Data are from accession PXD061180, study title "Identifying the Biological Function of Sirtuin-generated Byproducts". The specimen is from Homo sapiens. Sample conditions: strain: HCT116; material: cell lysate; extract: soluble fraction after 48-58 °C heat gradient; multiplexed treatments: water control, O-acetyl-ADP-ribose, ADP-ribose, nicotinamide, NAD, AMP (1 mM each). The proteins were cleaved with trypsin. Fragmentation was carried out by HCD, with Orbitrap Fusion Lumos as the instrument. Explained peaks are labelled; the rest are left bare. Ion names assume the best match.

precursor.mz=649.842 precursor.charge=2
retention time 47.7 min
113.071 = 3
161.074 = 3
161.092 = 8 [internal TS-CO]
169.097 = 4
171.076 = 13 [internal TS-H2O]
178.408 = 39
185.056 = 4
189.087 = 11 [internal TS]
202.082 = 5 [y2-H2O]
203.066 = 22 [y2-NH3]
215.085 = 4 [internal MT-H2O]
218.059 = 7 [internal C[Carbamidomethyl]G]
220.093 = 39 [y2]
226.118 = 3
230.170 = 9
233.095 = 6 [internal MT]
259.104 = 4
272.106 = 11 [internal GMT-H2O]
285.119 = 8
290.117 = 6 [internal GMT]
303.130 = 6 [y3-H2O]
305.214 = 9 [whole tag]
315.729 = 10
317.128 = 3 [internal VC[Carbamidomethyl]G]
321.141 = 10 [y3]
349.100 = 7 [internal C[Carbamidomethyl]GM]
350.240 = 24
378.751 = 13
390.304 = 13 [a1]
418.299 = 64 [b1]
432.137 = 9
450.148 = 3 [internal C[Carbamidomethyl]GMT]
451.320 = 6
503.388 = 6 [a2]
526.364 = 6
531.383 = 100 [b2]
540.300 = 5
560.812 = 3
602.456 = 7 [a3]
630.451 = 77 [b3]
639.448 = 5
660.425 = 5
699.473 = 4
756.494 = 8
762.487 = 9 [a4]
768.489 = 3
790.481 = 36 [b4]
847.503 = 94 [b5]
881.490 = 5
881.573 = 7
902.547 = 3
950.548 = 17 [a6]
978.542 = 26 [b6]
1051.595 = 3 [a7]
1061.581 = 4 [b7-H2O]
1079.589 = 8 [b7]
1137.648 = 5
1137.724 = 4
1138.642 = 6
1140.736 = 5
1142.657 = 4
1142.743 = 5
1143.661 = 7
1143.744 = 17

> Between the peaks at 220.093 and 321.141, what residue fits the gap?
Gap: 101.048 | Match: threonine (T) | Residue mass: 101.048

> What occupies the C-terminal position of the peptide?
That is asparagine (N).

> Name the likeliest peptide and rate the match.
[TMTpro]-LIVC[Carbamidomethyl]GMTSN (almost certain, 99%)

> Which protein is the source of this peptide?
RNA-binding protein RO60 (RO60, P10155), residues 496 to 504.

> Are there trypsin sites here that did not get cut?
Count: 0.

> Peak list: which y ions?
y2 and y3.

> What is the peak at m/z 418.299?
m/z 418.299 represents b1, namely the first residue (L), charge 1+.